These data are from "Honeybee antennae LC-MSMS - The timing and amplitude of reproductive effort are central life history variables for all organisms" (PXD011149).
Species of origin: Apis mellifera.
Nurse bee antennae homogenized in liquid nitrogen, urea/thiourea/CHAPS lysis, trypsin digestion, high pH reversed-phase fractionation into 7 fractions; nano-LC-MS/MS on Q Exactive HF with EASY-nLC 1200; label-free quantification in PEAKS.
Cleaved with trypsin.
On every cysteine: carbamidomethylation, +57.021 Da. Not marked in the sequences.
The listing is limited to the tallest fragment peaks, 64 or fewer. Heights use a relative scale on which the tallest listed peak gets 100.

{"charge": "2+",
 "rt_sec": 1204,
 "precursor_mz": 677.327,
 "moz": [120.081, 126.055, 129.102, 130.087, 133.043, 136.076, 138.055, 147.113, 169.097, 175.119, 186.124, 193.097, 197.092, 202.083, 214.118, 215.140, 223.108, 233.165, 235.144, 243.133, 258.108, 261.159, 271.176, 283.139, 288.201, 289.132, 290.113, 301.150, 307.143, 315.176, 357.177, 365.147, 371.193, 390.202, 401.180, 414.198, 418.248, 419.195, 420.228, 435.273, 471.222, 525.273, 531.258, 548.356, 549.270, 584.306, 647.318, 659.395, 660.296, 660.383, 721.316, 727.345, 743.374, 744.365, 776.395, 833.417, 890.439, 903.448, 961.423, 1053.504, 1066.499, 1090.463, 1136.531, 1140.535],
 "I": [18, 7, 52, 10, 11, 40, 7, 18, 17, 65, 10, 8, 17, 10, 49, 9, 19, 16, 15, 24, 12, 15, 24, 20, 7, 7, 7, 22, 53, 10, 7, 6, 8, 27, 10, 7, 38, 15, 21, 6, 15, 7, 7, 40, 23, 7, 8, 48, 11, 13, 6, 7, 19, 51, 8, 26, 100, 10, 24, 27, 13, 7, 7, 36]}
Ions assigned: y1 at 147.113, y2 at 307.143, y3 at 420.228, y4 at 549.270, y6 at 776.395, y7 at 833.417, y8 at 890.439, y9 at 1053.504, y10 at 1140.535, b2 at 214.118, b3 at 301.150, y1-H2O at 129.102, y1-NH3 at 130.087, y2-H2O at 289.132, y4-H2O at 531.258, b2-NH3 at 197.092, b3-H2O at 283.139, b7-NH3 at 660.296, a2 at 186.124, int NS at 202.083, int EI-CO at 215.140, int EI at 243.133, int QE at 258.108, int VQE at 357.177, int NSY at 365.147, int QEI at 371.193, int GVQE at 414.198, imm C(cam) at 133.043, imm Y at 136.076
Proposed sequence: VNSYGGVQEICK 99%
Modified residues: only the fixed ones
Molecular formula: C57H92N16O20S
Calculated monoisotopic mass: 1352.6395 Da
Matched intensity: 52%
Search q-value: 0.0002
From protein: Calcium-transporting ATPase (LOC551261, A0A7M7MM31)
Protein's organism: Apis mellifera
Observed mass: 1352.639 Da
Order not shown by the fragments: V1-N2, V7-Q8